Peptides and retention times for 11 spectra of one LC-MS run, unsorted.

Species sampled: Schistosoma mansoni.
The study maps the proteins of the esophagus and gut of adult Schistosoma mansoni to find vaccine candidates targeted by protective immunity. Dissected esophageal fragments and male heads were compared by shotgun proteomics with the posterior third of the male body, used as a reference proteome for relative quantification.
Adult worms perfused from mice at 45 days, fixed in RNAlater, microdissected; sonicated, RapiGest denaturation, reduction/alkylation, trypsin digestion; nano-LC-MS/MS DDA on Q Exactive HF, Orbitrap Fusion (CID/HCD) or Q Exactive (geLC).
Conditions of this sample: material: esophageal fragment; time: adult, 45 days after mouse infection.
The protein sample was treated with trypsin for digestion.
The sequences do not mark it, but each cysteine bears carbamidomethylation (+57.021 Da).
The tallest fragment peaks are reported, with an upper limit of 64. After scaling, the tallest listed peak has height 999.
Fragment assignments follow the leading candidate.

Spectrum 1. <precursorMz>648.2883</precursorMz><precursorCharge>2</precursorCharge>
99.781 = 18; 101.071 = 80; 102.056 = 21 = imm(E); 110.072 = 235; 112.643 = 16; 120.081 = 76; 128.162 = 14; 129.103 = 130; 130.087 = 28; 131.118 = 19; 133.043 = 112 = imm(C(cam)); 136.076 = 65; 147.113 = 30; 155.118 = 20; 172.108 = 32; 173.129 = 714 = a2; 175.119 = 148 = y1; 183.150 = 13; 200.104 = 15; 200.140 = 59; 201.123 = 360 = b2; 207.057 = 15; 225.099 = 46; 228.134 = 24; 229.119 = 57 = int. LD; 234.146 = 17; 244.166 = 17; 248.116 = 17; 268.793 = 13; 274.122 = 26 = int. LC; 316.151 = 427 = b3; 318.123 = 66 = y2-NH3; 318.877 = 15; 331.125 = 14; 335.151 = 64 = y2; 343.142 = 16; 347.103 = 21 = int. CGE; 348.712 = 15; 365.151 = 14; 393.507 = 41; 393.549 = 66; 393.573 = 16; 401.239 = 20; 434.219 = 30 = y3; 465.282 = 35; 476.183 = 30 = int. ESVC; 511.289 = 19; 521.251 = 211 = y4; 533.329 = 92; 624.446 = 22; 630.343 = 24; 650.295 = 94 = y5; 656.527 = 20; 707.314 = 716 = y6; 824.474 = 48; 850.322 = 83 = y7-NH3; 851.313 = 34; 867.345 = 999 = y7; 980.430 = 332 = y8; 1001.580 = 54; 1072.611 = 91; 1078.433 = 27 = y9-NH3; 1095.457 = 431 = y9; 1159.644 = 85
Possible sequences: {"SLDLCGESVCR": "confident, 99%"}
Elution time: 39.3 minutes

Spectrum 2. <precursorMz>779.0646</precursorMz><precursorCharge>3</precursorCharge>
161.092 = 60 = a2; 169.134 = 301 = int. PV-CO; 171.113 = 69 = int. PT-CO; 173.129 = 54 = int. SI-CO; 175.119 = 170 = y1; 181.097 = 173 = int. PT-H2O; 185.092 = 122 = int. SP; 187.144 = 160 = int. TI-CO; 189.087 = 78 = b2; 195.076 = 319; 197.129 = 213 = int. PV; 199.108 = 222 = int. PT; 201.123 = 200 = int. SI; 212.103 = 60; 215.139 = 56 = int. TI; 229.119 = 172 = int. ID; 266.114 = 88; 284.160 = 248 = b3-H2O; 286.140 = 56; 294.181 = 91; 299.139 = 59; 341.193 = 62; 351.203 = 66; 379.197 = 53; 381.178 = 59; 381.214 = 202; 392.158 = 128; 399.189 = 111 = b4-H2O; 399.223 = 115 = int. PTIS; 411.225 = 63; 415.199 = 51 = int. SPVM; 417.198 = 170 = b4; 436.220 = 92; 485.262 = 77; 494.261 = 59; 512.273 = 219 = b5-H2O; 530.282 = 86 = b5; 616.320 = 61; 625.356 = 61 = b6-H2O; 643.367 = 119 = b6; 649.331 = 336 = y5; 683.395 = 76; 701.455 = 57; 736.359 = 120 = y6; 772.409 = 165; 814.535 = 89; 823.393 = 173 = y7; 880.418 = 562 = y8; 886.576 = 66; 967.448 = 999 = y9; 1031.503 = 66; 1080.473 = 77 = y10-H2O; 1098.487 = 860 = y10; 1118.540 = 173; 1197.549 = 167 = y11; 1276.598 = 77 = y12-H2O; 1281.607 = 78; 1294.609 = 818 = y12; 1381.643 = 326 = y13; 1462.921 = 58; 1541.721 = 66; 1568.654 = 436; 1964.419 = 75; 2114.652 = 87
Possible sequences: {"TSIDLLPTISPVMSGSSPEFTR": "confident, 99%"}
Elution time: 72.0 minutes

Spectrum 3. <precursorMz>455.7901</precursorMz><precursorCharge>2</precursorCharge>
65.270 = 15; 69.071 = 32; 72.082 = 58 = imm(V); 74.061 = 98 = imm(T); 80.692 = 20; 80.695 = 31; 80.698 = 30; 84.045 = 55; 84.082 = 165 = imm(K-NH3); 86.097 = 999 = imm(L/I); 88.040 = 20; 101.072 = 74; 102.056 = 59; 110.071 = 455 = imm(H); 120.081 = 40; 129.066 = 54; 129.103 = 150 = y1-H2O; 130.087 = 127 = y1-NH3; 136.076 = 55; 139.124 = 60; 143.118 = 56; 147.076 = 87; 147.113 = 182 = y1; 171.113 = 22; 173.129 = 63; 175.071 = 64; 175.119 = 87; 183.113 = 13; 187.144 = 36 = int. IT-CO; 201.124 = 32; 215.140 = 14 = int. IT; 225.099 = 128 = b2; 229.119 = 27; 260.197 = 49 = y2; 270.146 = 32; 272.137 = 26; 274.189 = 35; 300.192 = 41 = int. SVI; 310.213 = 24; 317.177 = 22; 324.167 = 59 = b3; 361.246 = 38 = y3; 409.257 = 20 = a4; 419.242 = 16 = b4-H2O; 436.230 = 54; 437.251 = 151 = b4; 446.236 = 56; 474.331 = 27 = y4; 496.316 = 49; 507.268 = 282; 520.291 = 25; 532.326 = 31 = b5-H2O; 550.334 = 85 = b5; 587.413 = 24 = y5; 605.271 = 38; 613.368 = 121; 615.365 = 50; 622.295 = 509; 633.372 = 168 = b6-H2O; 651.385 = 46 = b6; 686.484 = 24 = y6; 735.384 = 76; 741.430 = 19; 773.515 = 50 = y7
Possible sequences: {"HSVIITIK": "confident, 99%"}
Apparently also in the isolation window: SSIDAFNR/2 at m/z 455.23, with b2 175.07, y1 175.12, y3 436.23, y4 507.27, y5 622.30, y6 735.38
Elution time: 32.0 minutes

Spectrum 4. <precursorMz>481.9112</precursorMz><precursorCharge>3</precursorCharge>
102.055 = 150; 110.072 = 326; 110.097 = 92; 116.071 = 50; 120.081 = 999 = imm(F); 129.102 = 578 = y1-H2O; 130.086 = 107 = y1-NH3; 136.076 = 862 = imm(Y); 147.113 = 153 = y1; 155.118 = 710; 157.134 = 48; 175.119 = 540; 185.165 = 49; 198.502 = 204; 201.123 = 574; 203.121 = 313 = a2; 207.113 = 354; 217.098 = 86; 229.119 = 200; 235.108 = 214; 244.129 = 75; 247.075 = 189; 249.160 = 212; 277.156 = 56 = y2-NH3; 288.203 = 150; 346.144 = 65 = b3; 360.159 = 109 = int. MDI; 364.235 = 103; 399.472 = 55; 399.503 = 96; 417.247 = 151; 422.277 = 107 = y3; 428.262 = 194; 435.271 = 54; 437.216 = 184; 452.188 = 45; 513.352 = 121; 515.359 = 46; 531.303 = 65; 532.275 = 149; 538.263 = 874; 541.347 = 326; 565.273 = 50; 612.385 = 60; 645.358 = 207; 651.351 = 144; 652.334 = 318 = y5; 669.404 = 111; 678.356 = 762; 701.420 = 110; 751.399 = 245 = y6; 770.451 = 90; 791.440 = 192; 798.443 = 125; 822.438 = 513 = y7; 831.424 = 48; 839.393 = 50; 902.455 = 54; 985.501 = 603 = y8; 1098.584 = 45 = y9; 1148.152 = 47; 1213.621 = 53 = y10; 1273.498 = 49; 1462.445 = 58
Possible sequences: {"VMDIYAVDDKFK": "confident, 99%"}
Apparently also in the isolation window: RATVLAGELDELR/3 at m/z 481.60, with y1 175.12, y2 288.20, y3 417.25, b4 428.26, y4 532.28, b5 541.35, b6 612.39, y5 645.36, b7 669.40, b8 798.44, y7 831.42, y8 902.46
Elution time: 47.9 minutes

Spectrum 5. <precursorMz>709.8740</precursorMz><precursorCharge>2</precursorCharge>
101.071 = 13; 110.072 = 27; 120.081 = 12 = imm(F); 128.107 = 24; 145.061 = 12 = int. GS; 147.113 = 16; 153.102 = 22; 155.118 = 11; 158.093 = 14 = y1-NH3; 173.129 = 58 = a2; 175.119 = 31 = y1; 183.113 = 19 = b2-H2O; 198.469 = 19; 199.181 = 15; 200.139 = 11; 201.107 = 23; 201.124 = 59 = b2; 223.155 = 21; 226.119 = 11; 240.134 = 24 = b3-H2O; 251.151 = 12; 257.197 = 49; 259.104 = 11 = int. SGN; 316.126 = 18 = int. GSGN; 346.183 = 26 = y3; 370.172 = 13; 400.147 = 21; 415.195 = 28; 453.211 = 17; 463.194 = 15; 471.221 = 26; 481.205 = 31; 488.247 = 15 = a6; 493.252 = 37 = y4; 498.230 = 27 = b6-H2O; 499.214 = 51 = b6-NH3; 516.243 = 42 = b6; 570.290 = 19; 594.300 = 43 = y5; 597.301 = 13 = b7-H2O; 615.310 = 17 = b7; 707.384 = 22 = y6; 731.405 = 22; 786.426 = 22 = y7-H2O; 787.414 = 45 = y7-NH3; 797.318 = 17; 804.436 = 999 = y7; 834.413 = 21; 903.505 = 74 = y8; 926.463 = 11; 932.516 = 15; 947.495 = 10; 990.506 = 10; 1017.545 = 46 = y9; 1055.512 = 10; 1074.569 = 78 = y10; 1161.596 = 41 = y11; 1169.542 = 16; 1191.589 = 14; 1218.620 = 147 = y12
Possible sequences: {"VTGSGNVPLTFGNR": "confident, 99%"}
Elution time: 42.8 minutes

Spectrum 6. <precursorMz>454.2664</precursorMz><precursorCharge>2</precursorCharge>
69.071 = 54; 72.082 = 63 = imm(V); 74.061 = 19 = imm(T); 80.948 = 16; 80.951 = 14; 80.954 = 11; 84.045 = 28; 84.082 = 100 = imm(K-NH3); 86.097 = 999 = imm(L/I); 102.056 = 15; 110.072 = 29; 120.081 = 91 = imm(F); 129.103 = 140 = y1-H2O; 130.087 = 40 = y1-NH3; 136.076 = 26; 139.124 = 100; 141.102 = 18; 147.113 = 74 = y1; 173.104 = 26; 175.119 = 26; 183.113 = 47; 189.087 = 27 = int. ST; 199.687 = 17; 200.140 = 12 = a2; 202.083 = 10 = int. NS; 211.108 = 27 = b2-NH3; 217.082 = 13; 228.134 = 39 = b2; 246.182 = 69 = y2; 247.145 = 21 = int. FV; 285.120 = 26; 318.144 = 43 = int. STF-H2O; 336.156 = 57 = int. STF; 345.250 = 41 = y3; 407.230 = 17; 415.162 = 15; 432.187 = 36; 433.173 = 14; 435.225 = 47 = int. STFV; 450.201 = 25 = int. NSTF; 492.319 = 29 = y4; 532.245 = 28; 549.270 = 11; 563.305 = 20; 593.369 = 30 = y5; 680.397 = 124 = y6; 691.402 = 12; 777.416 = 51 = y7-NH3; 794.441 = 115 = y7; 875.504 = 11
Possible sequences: {"INSTFVVK": "confident, 99%"}
Elution time: 34.7 minutes

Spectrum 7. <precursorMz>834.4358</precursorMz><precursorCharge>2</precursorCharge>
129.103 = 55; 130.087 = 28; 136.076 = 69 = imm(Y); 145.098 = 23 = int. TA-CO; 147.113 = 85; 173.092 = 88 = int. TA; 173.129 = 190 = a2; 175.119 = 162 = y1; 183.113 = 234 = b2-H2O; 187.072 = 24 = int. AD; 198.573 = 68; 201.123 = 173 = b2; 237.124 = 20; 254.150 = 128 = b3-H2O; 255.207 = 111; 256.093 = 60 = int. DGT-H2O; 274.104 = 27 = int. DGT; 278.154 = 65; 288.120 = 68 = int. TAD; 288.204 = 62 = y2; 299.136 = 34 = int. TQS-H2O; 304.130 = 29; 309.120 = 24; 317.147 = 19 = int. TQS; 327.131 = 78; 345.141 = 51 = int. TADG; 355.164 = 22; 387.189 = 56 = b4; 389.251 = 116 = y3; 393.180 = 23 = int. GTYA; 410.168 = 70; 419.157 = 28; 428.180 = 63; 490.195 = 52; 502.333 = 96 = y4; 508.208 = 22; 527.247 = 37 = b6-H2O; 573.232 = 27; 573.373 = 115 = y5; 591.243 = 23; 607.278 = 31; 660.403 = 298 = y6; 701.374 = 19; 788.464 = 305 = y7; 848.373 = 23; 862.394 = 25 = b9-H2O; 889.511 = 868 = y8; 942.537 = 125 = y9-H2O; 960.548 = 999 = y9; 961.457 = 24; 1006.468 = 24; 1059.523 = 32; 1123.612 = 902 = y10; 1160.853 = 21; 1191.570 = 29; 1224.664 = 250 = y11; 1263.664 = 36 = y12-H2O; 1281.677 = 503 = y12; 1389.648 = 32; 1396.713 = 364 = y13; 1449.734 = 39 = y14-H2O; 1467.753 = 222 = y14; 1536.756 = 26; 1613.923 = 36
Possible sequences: {"VTADGTYATQSALTLR": "confident, 99%"}
Elution time: 45.6 minutes

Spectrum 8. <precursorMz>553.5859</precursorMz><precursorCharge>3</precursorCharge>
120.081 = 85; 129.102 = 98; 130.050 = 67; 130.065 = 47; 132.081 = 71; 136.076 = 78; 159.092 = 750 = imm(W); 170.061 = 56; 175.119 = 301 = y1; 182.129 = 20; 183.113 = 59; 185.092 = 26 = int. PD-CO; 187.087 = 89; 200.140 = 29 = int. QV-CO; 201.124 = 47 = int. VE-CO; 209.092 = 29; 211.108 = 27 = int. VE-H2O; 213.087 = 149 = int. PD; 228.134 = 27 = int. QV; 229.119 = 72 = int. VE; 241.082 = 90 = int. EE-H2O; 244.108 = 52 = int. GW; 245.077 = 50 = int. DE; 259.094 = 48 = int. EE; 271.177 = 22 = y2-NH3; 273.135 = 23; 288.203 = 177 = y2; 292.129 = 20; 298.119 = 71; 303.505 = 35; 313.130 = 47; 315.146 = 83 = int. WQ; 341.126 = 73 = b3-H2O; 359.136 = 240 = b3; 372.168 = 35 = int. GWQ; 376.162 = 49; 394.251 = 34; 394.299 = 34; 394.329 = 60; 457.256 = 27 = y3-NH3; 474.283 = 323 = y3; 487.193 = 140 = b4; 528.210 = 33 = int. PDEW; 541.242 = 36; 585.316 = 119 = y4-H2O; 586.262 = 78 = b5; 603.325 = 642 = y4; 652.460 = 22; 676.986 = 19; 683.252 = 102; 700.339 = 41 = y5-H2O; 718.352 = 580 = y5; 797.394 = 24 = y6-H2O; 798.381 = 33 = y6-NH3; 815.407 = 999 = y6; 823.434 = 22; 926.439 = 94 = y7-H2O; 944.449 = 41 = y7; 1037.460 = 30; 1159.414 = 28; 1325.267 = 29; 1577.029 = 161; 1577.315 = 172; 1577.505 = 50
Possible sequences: {"DGWQVEEPDEWLR": "confident, 99%"}
Elution time: 68.2 minutes

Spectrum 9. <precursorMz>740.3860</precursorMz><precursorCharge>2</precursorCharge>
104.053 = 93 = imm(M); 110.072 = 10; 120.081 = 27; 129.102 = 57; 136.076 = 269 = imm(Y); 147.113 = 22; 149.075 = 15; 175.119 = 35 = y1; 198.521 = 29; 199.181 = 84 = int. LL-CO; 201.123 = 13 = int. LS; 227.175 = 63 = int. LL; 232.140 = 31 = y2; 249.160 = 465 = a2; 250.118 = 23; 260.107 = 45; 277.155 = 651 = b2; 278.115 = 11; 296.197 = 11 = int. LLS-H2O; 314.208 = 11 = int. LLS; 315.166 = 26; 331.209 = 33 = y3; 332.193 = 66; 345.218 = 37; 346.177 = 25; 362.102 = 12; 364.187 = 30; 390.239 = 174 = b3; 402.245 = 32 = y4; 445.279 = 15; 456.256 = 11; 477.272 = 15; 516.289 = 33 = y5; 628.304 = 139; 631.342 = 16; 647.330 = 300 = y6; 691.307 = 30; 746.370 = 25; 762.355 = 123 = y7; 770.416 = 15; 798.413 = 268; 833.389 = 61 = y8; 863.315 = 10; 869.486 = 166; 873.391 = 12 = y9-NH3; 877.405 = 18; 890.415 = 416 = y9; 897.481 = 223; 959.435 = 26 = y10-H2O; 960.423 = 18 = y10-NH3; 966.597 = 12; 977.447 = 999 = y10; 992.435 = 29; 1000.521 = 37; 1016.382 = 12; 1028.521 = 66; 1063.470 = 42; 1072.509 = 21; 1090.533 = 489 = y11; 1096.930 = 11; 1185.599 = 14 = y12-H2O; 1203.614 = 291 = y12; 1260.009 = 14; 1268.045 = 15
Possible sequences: {"YLLLSGADMNAVGR": "confident, 99%"}
Elution time: 57.8 minutes

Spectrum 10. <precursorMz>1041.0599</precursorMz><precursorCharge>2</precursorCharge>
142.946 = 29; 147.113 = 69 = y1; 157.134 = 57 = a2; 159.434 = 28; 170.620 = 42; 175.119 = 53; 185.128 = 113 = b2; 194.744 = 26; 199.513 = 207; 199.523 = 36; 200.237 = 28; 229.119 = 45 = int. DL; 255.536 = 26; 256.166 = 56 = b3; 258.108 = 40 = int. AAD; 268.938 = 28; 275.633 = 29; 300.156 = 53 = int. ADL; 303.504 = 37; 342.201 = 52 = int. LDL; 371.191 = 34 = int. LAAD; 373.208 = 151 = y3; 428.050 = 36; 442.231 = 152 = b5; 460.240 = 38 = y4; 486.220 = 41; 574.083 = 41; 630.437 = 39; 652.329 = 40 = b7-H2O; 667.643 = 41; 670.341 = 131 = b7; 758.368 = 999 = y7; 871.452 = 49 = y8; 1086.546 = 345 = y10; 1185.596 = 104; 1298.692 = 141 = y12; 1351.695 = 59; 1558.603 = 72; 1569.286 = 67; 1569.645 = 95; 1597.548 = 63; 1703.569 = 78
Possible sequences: {"ALAADLDLLVNTIPNSSPEK": "confident, 99%"}
Elution time: 72.9 minutes

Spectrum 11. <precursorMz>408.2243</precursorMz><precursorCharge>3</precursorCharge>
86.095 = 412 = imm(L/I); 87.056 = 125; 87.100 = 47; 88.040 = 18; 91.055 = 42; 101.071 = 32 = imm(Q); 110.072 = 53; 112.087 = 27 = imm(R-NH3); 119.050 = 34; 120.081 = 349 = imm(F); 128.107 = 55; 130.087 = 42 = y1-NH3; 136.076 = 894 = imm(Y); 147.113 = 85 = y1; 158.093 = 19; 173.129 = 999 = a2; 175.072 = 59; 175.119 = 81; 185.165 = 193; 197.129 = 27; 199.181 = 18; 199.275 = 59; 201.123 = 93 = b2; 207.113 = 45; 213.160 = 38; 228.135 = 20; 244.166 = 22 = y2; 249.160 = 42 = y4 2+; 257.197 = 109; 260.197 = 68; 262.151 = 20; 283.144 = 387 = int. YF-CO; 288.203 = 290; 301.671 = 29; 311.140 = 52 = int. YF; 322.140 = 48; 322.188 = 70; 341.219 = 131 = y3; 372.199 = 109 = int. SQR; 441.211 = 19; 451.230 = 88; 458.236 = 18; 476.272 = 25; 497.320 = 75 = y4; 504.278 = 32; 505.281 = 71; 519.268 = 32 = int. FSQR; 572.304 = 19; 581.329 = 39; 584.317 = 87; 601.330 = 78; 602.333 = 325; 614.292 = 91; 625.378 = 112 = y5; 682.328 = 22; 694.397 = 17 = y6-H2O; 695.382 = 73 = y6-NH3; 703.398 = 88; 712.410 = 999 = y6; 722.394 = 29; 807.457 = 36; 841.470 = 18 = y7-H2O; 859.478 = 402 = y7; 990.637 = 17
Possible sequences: {"SLYFSQRPPK": "confident, 99%"}
Elution time: 31.6 minutes